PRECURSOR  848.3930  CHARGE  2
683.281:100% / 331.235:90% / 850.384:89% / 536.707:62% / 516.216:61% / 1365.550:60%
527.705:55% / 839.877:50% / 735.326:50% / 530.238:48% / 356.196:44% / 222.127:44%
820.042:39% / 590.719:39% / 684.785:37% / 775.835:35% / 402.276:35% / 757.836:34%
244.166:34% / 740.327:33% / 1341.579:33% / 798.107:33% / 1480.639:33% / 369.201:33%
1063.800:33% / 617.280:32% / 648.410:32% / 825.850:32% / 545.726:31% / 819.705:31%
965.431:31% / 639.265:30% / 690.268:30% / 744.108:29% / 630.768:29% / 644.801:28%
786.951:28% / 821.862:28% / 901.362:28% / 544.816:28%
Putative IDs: {"RQDDC[Propionamide]TGSC[Propionamide]SVALAK": 0.60, "something unlisted": 0.40}
Fragment annotation:
  331.235 y3
  402.276 y4
  683.281 b12^2
  839.877 parent-NH3^2
  1365.550 b12

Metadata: The sample comes from Homo sapiens. Recorded for this sample: material: cerebral cortex; clinical group: chronic traumatic encephalopathy; extract: sarkosyl-insoluble fraction. Proteins were subjected to digestion with trypsin. Instrument: timsTOF Pro.